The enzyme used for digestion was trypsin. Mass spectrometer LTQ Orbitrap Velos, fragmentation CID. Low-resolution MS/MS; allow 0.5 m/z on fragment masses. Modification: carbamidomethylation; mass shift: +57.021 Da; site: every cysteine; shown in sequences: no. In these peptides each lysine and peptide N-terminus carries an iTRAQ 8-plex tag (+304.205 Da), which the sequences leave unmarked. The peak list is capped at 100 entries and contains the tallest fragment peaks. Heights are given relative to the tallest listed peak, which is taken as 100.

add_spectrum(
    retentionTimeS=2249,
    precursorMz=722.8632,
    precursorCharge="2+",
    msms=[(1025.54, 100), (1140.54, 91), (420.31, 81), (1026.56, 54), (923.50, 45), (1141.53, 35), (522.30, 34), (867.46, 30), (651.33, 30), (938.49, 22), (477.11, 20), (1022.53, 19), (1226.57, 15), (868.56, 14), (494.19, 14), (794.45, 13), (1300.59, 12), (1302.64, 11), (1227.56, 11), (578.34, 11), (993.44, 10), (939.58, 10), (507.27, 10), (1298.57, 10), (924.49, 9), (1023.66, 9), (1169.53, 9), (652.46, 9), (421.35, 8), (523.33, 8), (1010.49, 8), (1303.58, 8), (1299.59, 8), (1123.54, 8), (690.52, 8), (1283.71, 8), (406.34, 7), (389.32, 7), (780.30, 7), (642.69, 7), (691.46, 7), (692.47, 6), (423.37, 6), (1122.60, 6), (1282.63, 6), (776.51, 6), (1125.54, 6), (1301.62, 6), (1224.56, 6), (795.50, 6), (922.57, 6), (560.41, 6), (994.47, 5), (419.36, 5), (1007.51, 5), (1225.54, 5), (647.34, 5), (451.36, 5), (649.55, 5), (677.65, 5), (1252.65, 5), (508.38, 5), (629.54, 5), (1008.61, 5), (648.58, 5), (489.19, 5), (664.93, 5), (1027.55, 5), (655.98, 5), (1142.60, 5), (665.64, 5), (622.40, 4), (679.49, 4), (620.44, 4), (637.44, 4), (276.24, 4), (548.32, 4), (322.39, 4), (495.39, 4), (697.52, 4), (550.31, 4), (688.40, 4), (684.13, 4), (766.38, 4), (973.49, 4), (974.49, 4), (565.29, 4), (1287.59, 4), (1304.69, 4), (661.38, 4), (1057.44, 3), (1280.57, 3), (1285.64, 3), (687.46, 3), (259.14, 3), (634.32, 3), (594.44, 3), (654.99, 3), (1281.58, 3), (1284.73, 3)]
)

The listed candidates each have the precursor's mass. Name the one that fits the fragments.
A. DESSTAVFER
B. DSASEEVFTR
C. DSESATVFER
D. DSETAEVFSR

B
The number of matched b and y ions is 6 for A, 16 for B, 10 for C and 6 for D.

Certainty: very high
Fragment assignments:
ion	m/z
y2-17	259.14
y2	276.24
y3-17	406.34
b1	420.31
b1 M+1	421.35
y3	423.37
b2	507.27
y4	522.30
y4 M+1	523.33
a3	550.31
b3-18	560.41
b3	578.34
y5-17	634.32
a4	637.44
b4-18	647.34
y5	651.33
y5 M+1	652.46
a5	766.38
b5	794.45
b5 M+1	795.50
y7	867.46
y7 M+1	868.56
b6	923.50
b6 M+1	924.49
y8	938.49
y8 M+1	939.58
y9-18	1007.51
b7	1022.53
b7 M+1	1023.66
y9	1025.54
y9 M+1	1026.56
b8	1169.53
b9-18	1252.65